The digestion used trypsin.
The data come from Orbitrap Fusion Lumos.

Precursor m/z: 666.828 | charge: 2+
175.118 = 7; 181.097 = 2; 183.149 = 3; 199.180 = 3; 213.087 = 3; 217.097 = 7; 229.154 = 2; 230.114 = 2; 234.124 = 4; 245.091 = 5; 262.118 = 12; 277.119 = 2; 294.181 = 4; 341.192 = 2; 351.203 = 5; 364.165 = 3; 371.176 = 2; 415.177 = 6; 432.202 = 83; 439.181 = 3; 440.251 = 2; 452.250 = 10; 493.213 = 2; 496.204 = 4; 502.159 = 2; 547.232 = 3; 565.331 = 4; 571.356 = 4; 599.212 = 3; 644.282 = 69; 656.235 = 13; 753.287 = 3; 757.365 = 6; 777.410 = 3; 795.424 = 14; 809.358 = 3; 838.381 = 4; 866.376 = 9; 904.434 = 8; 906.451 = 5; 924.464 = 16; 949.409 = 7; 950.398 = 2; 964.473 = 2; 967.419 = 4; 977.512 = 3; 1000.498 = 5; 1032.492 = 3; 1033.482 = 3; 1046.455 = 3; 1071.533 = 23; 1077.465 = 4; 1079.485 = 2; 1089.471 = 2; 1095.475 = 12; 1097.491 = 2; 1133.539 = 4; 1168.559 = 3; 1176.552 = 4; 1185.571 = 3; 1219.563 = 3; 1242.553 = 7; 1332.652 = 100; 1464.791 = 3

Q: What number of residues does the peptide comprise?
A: Residue count: 11.

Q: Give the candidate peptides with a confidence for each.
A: FNFEETLTGFK (confident, 99%)

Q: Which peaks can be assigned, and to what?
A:
mz,ion
234.124,a2
245.091,b2-NH3
262.118,b2
294.181,y2
351.203,y3
452.250,y4
565.331,y5
777.410,y7-H2O
795.424,y7
906.451,y8-H2O
924.464,y8
1071.533,y9
1168.559,y10-NH3
1185.571,y10
1332.652,p
Another precursor seems to contribute: GPPDEC[Carbamidomethyl]PITQFIPDPC[Carbamidomethyl]R, 3+, precursor 666.97. Ions: y1 175.118, y3 432.202, b5 496.204, y4 547.232, y5 644.282, b6 656.235, b7 753.287, y6 757.365, b8 866.376, y7 904.434, b9 967.419, y8 1032.492, b10 1095.475, y9 1133.539